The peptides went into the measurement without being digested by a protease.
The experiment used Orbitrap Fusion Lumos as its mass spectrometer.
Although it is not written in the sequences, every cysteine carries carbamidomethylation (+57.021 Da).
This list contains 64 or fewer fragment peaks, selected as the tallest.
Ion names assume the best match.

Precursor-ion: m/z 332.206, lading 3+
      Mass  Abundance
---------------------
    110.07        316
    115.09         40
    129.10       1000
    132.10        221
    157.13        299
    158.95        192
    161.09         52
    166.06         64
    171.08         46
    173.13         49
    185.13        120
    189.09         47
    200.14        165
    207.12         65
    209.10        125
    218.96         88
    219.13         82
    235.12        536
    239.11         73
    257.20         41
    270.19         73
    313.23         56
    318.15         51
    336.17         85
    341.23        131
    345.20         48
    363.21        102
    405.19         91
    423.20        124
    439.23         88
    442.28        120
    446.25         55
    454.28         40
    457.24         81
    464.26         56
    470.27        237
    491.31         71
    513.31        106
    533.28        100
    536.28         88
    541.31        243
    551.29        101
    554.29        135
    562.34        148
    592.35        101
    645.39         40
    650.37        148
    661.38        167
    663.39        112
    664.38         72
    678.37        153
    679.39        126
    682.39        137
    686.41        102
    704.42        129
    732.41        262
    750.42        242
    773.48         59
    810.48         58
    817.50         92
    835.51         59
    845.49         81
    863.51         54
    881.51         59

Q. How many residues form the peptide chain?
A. 9 residues long.

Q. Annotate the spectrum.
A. {"110.07": "imm. H", "132.10": "y1", "157.13": "a2", "185.13": "b2", "219.13": "y2", "318.15": "internal-PHT-H2O", "336.17": "internal-PHT", "363.21": "internal-KPH", "423.20": "internal-PHTS", "439.23": "y4-H2O", "457.24": "y4", "464.26": "internal-KPHT", "491.31": "internal-KKPH", "536.28": "y5-H2O", "554.29": "y5", "664.38": "y6-H2O", "682.39": "y6", "810.48": "y7", "835.51": "a8", "845.49": "b8-H2O", "863.51": "b8", "881.51": "y8"}

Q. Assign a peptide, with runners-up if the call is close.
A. LAKKPHTSL [99%]
Likely co-fragmented peptide: RLAEAHAKV [z=3] - b2 270.19, b3 341.23, y4 454.28, b4 470.27, b5 541.31, b6 678.37